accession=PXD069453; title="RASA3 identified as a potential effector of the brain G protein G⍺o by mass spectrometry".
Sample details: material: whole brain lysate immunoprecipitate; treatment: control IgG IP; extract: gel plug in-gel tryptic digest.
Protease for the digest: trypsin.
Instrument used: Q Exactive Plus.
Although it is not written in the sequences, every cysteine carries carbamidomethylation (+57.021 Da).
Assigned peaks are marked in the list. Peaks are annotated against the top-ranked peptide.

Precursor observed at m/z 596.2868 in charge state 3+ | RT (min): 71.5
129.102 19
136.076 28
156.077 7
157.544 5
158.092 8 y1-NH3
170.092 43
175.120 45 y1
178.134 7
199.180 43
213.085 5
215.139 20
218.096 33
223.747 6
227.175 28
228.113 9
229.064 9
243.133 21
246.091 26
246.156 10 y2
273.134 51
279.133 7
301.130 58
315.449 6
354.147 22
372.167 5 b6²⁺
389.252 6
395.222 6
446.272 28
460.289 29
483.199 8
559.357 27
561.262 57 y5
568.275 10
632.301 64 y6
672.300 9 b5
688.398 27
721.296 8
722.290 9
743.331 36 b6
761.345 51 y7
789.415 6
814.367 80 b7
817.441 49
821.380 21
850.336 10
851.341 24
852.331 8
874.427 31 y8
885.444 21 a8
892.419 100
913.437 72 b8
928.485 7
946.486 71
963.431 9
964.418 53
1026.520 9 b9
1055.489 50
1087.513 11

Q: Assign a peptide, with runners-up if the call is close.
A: RQEEEAAVLEAGEEAR 90%

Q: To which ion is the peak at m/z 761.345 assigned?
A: At m/z 761.345: y7, corresponding to the last 7 residues (EAGEEAR), charge 1+.

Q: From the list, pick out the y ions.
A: y1, y2, y5, y6, y7 and y8.